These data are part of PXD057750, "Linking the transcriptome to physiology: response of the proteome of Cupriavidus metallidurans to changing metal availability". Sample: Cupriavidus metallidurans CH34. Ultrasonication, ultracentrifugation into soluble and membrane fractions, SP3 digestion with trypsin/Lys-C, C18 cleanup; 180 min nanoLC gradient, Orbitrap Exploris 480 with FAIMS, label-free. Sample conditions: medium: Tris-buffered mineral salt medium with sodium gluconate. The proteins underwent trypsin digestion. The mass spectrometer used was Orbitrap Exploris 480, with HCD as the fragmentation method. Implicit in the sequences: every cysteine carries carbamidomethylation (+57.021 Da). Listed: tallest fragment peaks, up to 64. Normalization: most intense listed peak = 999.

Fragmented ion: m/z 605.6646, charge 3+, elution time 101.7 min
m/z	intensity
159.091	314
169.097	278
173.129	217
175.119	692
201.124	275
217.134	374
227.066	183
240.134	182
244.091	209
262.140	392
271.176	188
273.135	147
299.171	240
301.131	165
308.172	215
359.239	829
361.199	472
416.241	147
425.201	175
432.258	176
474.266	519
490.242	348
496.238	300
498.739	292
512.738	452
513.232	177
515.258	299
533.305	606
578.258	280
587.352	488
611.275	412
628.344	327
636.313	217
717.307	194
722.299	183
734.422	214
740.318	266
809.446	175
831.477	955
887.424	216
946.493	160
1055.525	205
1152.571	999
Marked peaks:
y1+ +R	175.119
y3+ +AL	359.239
y4+ +N(+0.98)	474.266
y5+ +L	587.352
y6+ +F	734.422
y7+ +P	831.477
y7++	416.241
y8+ +D	946.493
b5+	515.258
b6+ +L	628.344
y2-NH3+	271.176
internal GQL	299.171
Suggested sequence: SNKGQLLQDPFLN(+0.98)ALR
Reliability: confident, 99%
Mods: deamidation on N13
Formula: C80H131N23O25
Matched intensity: 36%
Bond coverage: 9 of 15
Measured neutral mass: 1813.972 Da
Residues the ladder does not order: S1-Q5, L7-Q8, A14-L15